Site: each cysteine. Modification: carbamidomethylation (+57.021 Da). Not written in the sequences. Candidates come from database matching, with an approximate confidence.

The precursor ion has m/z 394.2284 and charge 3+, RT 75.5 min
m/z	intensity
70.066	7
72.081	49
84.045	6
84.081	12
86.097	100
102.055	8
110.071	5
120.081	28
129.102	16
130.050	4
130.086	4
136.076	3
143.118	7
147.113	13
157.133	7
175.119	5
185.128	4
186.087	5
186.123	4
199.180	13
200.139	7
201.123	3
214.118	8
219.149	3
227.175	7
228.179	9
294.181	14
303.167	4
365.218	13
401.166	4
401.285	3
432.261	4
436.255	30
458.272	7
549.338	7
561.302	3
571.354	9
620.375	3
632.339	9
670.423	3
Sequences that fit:
1. GKFVEALAAFK [secure]
Modified residues: none
Monoisotopic mass: 1179.6652 Da
Precursor error: -1.5 ppm
Intensity explained: 74%
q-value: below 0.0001
Taxon: Cryptococcus neoformans
Observed mass: 1179.663 Da
Order taken from the database: G1-K2, F3-V4
What each peak is: 86.097 [imm. L/I], 72.081 [imm. V], 436.255 [y_4], 120.081 [imm. F], 129.102 [y_1-H2O], 294.181 [y_2], 365.218 [y_3], 147.113 [y_1], 84.081 [imm. K-NH3], 632.339 [b_6], 102.055 [imm. E], 157.133 [internal AL-CO], 549.338 [y_5], 84.045 [imm. E-H2O], 130.086 [y_1-NH3], 186.123 [b_2], 432.261 [b_4], 185.128 [internal AL], 620.375 [y_6], 561.302 [b_5]

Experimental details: Source species: Cryptococcus neoformans VNI. Conditions of this sample: strain: clinical isolate 2807 (VNI); material: cytoplasmic protein extract of yeast cells; medium: minimal medium. The digesting enzyme was trypsin. MS/MS acquired on Q Exactive HF.